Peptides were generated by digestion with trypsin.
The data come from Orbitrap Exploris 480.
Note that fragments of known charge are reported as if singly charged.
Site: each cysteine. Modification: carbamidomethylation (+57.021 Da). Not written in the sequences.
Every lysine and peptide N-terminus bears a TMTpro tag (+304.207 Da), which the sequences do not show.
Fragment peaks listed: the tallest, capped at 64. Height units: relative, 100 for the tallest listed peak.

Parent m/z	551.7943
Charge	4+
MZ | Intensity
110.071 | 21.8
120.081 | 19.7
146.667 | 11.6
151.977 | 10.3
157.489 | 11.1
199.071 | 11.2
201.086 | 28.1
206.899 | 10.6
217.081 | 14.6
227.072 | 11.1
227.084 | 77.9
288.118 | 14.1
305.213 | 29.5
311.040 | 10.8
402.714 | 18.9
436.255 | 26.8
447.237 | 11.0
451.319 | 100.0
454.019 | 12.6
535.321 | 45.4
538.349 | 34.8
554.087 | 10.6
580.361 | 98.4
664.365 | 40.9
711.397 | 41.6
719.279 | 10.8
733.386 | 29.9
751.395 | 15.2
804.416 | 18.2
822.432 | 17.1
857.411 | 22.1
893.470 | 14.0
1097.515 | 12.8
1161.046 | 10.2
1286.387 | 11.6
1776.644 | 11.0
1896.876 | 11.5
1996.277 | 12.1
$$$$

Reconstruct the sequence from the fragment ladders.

The precursor ion (m/z 551.7943, charge 4+) has a neutral mass of 2203.148 Da.

Here is the y series, read from the C-terminus and starting from water plus a proton (19.018):
y1 451.319: +432.301 = K(+304.21)
y2 580.361: +129.042 = E
y3 711.397: +131.036 = M
MH+ - last y ion: 1492.76 = residues not identified by this step

b ladder, read from the N-terminal end, beginning with a proton (1.007):
b1 436.255: +435.248 = M with the terminal +304.21
b2 535.321: +99.066 = V
b3 664.365: +129.044 = E
b4 751.395: +87.030 = S
b5 822.432: +71.037 = A
b6 893.470: +71.038 = A

Across the two ladders, b 893.470 to the complement of y 711.397: 600.30 = residues not identified by this step

Putting the steps together: MVESAA<600.30>MEK. This is not a full sequence.

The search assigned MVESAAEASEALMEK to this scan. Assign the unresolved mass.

EASEAL accounts for the 600.30 gap (calc. 600.276).
Peptide mass: 2203.136 Da (calculated).

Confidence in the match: 0.90
Fragment ions:
451.319	y1
580.361	y2
711.397	y3
436.255	b1
535.321	b2
664.365	b3
751.395	b4
822.432	b5
893.470	b6
733.386	b4-H2O
804.416	b5-H2O
199.071	int ES-H2O
201.086	int AE
217.081	int ES
288.118	int ESA
305.213	tag ion